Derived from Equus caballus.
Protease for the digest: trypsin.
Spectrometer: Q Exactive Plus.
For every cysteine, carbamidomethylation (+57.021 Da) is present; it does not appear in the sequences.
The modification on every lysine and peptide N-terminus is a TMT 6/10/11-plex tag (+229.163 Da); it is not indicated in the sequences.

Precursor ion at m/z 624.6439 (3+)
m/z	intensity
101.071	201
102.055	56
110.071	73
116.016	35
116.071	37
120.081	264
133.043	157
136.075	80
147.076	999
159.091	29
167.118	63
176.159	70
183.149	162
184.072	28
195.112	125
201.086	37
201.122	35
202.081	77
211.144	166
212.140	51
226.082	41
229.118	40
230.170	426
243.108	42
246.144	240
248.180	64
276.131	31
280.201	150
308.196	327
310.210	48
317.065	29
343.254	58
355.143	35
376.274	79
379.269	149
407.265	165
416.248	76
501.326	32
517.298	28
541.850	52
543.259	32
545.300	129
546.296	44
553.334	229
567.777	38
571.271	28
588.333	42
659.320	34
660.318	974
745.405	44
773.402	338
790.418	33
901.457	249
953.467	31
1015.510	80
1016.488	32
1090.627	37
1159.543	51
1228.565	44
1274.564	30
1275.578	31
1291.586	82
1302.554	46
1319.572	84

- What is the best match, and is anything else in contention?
  WEDIQNSGCPPLVQ
Probability: 0.99
Other possibilities: n/a

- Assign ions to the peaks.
  147.08 = y(1); 660.32 = b(3); 230.17 = intact tag; 773.40 = b(4); 308.20 = internal PPL; 901.46 = b(5); 246.14 = y(2); 553.33 = y(5); 101.07 = imm Q; 211.14 = internal PL; 407.27 = internal PPLV; 183.15 = internal PL-CO; 133.04 = imm C(cam); 195.11 = internal PP; 1319.57 = b(9); 1291.59 = a(9); 1015.51 = b(6); 202.08 = internal NS; 416.25 = b(1); 167.12 = internal PP-CO; 102.06 = imm E; 1159.54 = b(8); 310.21 = internal PLV; 1302.55 = b(9)-NH3; 745.41 = a(4); 243.11 = internal QN; 229.12 = y(2)-NH3; 355.14 = internal CPP; 159.09 = imm W; 184.07 = internal NS-H2O; 517.30 = a(2)

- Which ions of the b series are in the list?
  b1, b3, b4, b5, b6, b8 and b9.